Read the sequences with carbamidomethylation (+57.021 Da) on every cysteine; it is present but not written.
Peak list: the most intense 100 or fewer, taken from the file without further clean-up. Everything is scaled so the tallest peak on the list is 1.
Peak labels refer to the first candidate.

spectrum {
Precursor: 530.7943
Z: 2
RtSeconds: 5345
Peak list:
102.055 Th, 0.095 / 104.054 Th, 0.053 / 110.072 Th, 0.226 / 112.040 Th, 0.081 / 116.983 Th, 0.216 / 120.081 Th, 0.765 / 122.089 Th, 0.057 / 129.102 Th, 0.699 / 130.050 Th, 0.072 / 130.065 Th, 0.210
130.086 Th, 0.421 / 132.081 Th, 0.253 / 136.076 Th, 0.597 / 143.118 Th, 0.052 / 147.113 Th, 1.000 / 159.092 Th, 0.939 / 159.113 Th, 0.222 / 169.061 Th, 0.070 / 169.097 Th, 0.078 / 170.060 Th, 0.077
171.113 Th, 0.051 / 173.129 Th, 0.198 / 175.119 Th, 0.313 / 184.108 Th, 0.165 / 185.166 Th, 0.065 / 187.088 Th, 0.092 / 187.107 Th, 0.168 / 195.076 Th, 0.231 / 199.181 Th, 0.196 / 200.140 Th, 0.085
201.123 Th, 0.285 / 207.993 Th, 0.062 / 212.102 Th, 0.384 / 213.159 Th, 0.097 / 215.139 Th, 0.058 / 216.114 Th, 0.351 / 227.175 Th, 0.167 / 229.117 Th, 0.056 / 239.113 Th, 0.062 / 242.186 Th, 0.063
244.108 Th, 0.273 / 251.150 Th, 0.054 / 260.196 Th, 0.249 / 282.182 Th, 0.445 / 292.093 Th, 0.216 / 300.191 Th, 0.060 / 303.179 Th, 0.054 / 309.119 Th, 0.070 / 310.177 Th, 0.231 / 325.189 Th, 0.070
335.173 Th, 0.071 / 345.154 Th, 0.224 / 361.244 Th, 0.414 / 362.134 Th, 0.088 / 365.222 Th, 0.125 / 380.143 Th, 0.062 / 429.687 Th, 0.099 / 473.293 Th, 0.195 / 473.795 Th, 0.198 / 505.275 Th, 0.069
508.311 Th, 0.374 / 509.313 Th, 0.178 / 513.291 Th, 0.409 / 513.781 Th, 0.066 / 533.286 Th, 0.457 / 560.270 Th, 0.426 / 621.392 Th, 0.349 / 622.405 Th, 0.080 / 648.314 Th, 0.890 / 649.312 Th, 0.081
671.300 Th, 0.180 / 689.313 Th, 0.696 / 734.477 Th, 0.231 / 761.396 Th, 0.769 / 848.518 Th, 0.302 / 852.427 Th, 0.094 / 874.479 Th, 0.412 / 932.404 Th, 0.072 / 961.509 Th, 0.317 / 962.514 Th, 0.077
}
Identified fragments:
m/z 175.119: y1
m/z 303.179: y2
m/z 533.286: y4
m/z 648.314: y5
m/z 761.396: y6
m/z 874.479: y7
m/z 961.509: y8
m/z 187.107: b2
m/z 300.191: b3
m/z 169.097: b2-H2O
m/z 282.182: b3-H2O
m/z 159.113: a2
m/z 104.054: M immonium
m/z 649.312: y5 iso1
m/z 962.514: y8 iso1
Likeliest peptide: VSLIDMVQR (confident, 99%)
Mods: none | Formula: C45H81N13O14S | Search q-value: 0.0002 | From protein: Dystonin (DST, Q03001) | Residues: 1718-1726 | Protein's organism: Homo sapiens | Neutral mass: 1059.574 Da
Likely also present: NPNLLFTLK (2+), giving y1 147.113, b2 212.102, y2 260.196, y3 361.244, y4 508.311, y5 621.392, y6 734.477, y7 848.518

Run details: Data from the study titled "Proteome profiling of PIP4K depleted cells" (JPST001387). In terms of species, the sample is from Homo sapiens. Recorded for this sample: strain: U2OS; material: cells. Enzyme: trypsin. The measurements were made on Q Exactive.